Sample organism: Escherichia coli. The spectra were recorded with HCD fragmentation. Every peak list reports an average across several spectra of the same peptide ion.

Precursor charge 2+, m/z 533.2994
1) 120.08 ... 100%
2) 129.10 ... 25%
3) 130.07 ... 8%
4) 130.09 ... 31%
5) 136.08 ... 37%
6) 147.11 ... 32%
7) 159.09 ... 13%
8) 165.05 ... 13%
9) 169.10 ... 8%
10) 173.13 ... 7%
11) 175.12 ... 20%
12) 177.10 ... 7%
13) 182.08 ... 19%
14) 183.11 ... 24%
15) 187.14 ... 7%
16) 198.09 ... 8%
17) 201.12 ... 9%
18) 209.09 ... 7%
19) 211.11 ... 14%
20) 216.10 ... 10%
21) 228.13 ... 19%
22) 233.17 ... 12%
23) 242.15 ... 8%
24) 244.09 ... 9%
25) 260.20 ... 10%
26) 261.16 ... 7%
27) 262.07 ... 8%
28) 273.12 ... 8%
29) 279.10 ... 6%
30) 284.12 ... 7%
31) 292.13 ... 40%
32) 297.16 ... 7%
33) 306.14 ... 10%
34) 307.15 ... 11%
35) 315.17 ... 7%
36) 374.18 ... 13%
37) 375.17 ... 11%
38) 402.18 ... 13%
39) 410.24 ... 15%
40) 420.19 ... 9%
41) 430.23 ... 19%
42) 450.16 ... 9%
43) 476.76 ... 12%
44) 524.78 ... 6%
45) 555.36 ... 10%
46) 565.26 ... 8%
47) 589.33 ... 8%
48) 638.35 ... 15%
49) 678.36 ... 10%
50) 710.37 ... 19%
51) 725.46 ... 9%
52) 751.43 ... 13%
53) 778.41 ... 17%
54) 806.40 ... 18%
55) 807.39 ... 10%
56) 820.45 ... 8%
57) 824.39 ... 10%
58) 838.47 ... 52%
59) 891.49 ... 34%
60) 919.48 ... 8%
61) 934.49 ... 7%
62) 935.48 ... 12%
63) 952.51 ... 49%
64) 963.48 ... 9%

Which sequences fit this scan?
- LNSLLDGALK and a sodium ion in place of a proton (+21.982 Da), position not fixed by the fragments: secure

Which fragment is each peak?
y1-H2O 129.10
y1-NH3 130.09
y1 147.11
b2-NH3 211.11
b2 228.13
internal GAL 242.15
y2 260.20
b3-H2O 297.16
b3 315.17
b4-H2O 410.24
y9^2 476.76
p-NH3^2 524.78
y6 638.35
y7 751.43
a8 778.41
b8 806.40
b8 13C 807.39
y8-H2O 820.45
y8 838.47
a9 891.49
b9 919.48
y9-H2O 934.49
y9-NH3 935.48
y9 952.51

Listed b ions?
b2, b3, b8 and b9.

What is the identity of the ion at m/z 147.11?
At m/z 147.11: y1, corresponding to the last residue (K), charge 1+.

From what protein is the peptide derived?
Uncharacterized protein YggE (yggE, P0ADS6), residues 125 to 134.

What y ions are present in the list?
y1, y2, y6, y7, y8 and y9.